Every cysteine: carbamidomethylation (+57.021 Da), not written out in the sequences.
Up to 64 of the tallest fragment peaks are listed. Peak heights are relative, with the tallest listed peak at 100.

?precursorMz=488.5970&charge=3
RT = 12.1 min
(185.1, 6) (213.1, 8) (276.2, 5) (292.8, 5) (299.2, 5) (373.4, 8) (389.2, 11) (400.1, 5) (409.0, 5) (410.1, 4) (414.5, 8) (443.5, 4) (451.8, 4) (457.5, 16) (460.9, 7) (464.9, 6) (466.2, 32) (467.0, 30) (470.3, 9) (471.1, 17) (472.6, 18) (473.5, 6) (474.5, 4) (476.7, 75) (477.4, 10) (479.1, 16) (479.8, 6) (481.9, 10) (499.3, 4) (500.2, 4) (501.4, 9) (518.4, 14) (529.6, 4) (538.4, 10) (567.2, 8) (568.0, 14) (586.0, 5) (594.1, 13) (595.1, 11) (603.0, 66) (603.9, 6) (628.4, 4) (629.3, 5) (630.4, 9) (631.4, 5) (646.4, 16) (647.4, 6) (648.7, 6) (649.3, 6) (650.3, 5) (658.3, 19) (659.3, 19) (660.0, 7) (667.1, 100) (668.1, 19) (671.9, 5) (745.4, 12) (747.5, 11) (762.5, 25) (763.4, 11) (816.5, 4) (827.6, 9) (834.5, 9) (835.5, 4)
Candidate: MKKIESTQELEK
Posterior probability: 99%
PTMs: none | Chemical formula: C62H110N16O22S | Precursor mass error: -0.7 ppm | Intensity explained: 35% | Bond coverage: 9 of 11 | Protein match: Thioredoxin-like protein YtpP (ytpP, O34357) | Location: 1-12 | Measured neutral mass: 1462.769 Da
Annotation:
m/z 276.2: y2
m/z 389.2: y3
m/z 501.4: b4
m/z 518.4: y4
m/z 538.4: b9++
m/z 594.1: y10-H2O++
m/z 603.0: y10++
m/z 628.4: y5-H2O
m/z 629.3: y5-NH3
m/z 630.4: b5
m/z 646.4: y5
m/z 647.4: y5 isotope
m/z 667.1: y11++
m/z 747.5: y6
m/z 834.5: y7
m/z 835.5: y7 isotope

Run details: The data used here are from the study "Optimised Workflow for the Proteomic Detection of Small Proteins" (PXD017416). The sample under study is from Bacillus subtilis subsp. subtilis str. 168. Conditions of this sample: strain: 168 trp+; material: cells (intracellular proteins); extract: Arg-C digest; method: LTQ Orbitrap Elite, CID. Ion dissociation was performed by CID. Fragment masses are of low resolution, good to about 0.5 m/z.